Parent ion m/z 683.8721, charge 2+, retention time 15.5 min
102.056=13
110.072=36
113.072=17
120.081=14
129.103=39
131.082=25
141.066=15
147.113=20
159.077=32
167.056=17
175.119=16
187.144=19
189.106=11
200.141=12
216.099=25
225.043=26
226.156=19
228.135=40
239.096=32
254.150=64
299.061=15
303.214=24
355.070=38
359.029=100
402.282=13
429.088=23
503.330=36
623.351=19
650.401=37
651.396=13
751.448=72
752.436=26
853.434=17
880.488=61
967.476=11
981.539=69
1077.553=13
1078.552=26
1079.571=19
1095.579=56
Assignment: GTLNTETFTVRK
Conf.: very strong, 99%
Formula: C59H99N17O20 | Precursor mass error: +3.2 ppm | Cleavages seen: 10 of 11 | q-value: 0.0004 | Protein match: Large ribosomal subunit protein bL19 (rplS, A0A0K2GG95) | Protein positions: 51-62 | Taxon: Nitrospira moscoviensis | Neutral mass: 1365.730 Da | Order not fixed by the main ion series: G1-T2
Peak labels:
m/z 751.448: y6+
m/z 981.539: y8+
m/z 254.150: b3-H2O+
m/z 880.488: y7+
m/z 1095.579: y9+
m/z 228.135: int LN
m/z 129.103: y1-H2O+
m/z 650.401: y5+
m/z 503.330: y4+
m/z 159.077: b2+
m/z 1078.552: y9-NH3+
m/z 131.082: a2+
m/z 216.099: int NT
m/z 303.214: y2+
m/z 147.113: y1+
m/z 141.066: b2-H2O+
m/z 120.081: Imm-F
m/z 102.056: Imm-E
m/z 402.282: y3+
m/z 200.141: int LN-CO

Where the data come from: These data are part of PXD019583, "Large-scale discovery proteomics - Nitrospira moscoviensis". The sample was taken from Nitrospira moscoviensis. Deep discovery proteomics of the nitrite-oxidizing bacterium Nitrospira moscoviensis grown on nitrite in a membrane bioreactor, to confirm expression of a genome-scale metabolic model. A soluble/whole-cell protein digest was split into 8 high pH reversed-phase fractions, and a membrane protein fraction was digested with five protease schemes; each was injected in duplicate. Conditions of this sample: strain: M-1; genome: NZ_CP011801.1; material: cells; medium: NOB mineral salts medium with nitrite; setting: membrane bioreactor, steady state; extract: membrane protein fraction (DDM solubilised). The proteins were cleaved with trypsin. Note that the instrument was Q Exactive.